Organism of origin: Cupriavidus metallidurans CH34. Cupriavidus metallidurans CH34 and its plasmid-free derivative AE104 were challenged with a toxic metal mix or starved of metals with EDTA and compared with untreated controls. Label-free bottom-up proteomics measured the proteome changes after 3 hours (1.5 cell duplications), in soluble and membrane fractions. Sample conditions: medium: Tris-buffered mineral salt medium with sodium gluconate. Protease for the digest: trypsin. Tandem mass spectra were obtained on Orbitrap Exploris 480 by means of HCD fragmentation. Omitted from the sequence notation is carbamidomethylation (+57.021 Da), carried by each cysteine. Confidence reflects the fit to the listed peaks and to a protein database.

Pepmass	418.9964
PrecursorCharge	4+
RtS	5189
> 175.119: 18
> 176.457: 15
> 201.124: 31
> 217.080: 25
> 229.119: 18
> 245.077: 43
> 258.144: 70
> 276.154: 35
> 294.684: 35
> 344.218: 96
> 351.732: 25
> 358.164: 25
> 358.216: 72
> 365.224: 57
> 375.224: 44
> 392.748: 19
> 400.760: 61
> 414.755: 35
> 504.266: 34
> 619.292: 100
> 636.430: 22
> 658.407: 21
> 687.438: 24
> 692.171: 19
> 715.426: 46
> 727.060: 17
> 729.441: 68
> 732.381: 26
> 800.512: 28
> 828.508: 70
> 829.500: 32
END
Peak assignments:
276.15 → y(2) +EK
375.22 → y(3) +V
504.27 → y(4) +E
619.29 → y(5) +D
732.38 → y(6) +L
715.43 → b(6)
358.22 → b(6)++
828.51 → b(7) +I
414.76 → b(7)++
258.14 → y(2)-H2O
800.51 → a(7)
201.12 → int LD-CO
217.08 → int DE-CO
229.12 → int LD
245.08 → int DE
Peptide: RKPYAVILLDEVEK (99%)
Monoisotopic mass: 1671.9560 Da
Bond coverage: 7 of 13
Taxon: Cupriavidus metallidurans
Precursor neutral mass: 1671.956 Da